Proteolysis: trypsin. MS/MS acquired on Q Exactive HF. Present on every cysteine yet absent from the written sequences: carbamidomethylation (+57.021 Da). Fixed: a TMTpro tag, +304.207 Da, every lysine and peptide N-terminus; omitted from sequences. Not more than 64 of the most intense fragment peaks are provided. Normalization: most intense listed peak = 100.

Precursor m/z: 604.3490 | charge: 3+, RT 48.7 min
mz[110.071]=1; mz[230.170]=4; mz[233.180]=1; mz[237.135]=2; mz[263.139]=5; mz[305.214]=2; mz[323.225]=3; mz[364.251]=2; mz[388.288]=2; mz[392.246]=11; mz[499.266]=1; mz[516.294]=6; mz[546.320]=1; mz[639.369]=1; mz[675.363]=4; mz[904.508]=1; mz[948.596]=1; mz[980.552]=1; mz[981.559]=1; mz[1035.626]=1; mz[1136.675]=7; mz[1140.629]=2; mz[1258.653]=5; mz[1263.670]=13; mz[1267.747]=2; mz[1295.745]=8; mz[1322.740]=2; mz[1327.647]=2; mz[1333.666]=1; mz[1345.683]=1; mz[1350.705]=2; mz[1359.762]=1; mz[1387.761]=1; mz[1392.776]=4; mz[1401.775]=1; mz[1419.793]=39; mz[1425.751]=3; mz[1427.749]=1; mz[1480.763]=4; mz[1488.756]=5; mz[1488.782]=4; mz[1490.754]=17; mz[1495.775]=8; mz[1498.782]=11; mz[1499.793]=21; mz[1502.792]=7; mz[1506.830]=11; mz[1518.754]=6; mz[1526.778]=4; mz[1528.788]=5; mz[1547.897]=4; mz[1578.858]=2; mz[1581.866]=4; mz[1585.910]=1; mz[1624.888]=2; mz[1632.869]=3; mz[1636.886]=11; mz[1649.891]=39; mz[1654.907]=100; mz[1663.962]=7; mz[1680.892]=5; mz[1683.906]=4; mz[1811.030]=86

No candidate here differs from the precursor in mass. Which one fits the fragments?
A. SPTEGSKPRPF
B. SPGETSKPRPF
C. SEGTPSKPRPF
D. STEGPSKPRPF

Option B. b and y ions matched: 9 for A, 11 for B, 8 for C and 8 for D.

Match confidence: 0.99
Marked peaks: 263.139 y2; 516.294 y4; 948.596 y5; 1035.626 y6; 1136.675 y7; 1322.740 y9; 1419.793 y10; 392.246 b1; 546.320 b3; 675.363 b4; 1295.745 b7; 499.266 y4-NH3; 1401.775 y10-H2O; 639.369 b7-H2O^2+; 364.251 a1; 1267.747 a7; 1811.030 precursor; 305.214 cleaved tag